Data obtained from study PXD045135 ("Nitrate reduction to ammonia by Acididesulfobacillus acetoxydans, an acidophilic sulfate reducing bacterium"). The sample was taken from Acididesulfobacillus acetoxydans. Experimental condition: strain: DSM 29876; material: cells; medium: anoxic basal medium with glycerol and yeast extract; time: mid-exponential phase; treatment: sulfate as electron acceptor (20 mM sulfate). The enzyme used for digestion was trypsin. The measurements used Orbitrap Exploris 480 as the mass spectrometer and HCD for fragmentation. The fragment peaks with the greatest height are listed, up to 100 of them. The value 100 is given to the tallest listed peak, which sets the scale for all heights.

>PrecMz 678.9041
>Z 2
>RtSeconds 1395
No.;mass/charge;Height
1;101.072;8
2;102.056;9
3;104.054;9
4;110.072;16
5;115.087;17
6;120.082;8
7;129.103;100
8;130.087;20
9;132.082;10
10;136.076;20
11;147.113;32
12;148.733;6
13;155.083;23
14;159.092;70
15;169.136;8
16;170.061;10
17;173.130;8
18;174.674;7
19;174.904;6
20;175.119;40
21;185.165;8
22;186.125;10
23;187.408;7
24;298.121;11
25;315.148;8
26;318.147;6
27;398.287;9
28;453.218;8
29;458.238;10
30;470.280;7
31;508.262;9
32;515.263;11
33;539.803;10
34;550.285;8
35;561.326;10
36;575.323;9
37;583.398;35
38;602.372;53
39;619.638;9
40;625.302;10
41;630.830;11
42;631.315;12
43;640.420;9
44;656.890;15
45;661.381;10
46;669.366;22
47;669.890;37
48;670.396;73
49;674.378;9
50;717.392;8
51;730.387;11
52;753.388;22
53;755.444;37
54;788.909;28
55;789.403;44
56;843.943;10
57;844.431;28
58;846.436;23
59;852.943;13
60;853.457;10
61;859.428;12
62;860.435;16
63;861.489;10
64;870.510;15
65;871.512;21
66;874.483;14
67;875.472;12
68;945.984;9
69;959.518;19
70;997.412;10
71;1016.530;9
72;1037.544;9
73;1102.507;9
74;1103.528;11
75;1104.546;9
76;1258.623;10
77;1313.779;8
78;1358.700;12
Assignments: 175.119 -> y1 +R; 717.392 -> y7; 846.436 -> y8 +E; 959.518 -> y9 +I; 398.287 -> b3 +KLR; 640.420 -> b5 +IE; 755.444 -> b6 +D; 670.396 -> precursor-NH3 2+; 102.056 -> immonium E
ID: KLRIEDALAATR (prob. 99%)
Modified residues: none
Mass error: +3.8 ppm
Explained intensity: 17%
From protein: Chaperonin GroEL (groEL, A0A8S0XW11)
Residues: 391-402
Taxon: Acididesulfobacillus acetoxydans
Precursor neutral mass: 1355.794 Da
Order taken from the database: K1-R3, A7-T11